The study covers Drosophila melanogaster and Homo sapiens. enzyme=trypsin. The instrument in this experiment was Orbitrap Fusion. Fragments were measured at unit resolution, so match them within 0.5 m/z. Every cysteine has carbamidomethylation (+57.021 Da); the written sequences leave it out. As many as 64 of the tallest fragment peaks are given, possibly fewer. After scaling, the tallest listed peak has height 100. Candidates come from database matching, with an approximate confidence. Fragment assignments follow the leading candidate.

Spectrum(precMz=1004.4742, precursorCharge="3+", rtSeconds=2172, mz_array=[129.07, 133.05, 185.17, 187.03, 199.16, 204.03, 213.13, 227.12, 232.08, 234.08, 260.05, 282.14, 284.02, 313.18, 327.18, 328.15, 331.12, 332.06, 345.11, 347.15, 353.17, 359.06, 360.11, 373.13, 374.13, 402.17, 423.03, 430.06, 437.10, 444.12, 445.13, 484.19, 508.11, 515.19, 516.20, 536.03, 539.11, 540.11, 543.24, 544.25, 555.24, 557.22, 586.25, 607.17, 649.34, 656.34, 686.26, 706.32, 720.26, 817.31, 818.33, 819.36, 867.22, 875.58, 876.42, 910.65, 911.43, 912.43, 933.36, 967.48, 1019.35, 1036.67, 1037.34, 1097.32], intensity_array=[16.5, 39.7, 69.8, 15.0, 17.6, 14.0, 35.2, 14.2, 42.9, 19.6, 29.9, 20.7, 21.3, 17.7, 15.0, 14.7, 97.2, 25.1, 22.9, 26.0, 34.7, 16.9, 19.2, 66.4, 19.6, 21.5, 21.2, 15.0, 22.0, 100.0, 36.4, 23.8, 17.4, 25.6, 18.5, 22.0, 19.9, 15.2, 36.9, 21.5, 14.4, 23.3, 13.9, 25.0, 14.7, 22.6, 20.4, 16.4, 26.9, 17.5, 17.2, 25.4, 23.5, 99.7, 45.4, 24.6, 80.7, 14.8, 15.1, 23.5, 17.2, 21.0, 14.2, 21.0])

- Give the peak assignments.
  234.08 -> y2 +SK; 347.15 -> y3 +L; 484.19 -> y4 +H; 555.24 -> y5 +A; 686.26 -> y6 +M; 817.31 -> y7 +M; 1019.35 -> y9 +SD; 875.58 -> y15^2; 967.48 -> y17^2 +LA; 213.13 -> b2 +LV; 373.13 -> b3 +C; 444.12 -> b4 +A; 543.24 -> b5 +V; 656.34 -> b6 +L; 819.36 -> b7 +Y; 129.07 -> y1-H2O; 185.17 -> a2; 345.11 -> a3; 515.19 -> a5; 374.13 -> b3+i; 445.13 -> b4+i

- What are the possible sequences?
  LVCAVLYCVLAPFDNEQSDMMAHLSK (99%)

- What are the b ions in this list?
  b2, b3, b4, b5, b6 and b7.